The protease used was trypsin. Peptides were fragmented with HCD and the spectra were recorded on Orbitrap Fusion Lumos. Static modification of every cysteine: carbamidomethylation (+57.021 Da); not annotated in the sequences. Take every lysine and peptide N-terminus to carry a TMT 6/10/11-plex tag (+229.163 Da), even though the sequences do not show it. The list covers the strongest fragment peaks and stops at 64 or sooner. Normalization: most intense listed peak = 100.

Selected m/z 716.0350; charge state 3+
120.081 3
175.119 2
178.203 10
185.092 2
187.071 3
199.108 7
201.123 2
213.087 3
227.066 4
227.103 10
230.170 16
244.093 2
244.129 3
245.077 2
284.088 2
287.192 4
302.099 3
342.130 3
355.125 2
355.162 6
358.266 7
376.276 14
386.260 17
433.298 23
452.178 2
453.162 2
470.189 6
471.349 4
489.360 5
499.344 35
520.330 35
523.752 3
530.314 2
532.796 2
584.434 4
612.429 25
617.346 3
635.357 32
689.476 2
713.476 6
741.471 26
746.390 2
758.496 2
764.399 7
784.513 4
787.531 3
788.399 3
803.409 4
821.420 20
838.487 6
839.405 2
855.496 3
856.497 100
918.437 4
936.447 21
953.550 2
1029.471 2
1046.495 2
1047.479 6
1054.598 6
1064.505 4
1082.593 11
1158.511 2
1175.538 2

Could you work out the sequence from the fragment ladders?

Converting the precursor at m/z 716.0350 (3+) to neutral mass gives 2145.083 Da.

y ions read from the C-terminal end; the starting point is water plus a proton (19.018):
y1 376.276: +357.258 = K(+229.16)
y2 433.298: +57.022 = G
y3 520.330: +87.032 = S
y4 635.357: +115.027 = D
y5 764.399: +129.042 = E
y6 821.420: +57.021 = G
y7 936.447: +115.027 = D
y8 1064.505: +128.058 = Q
End of the y ladder to MH+: 1081.59 = residues left unassigned

The b ions, taken from the N-terminus, build up from a proton (1.007):
b1 287.192: +286.185 = G with the terminal +229.16
b2 386.260: +99.068 = V
b3 499.344: +113.084 = L/I
b4 612.429: +113.085 = L/I
b5 741.471: +129.042 = E
b6 856.497: +115.026 = D
b7 953.550: +97.053 = P
b8 1082.593: +129.043 = E

The match is the peptide GVLLEDPEQDGEDSGK. Its calculated mass is 2145.084 Da. The steps do not tell L from I, so the letters chosen there are not shown by the ladders.

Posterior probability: 99%
Explained peaks:
mz,ion
185.092,internal DP-CO
187.071,internal GE
199.108,internal PE-CO
213.087,internal DP
227.066,internal ED-H2O
227.103,internal PE
230.170,whole tag
244.093,internal QD
245.077,internal ED
284.088,internal DGE-H2O
287.192,b1
302.099,internal DGE
342.130,internal EDP
355.162,internal PEQ
358.266,a2
376.276,y1
386.260,b2
433.298,y2
470.189,internal DPEQ
471.349,a3
499.344,b3
520.330,y3
523.752,y8-H2O 2+
584.434,a4
612.429,b4
617.346,y4-H2O
635.357,y4
713.476,a5
741.471,b5
746.390,y5-H2O
764.399,y5
803.409,y6-H2O
821.420,y6
838.487,b6-H2O
856.497,b6
918.437,y7-H2O
936.447,y7
953.550,b7
1046.495,y8-H2O
1047.479,y8-NH3
1054.598,a8
1064.505,y8
1082.593,b8
1175.538,y9-H2O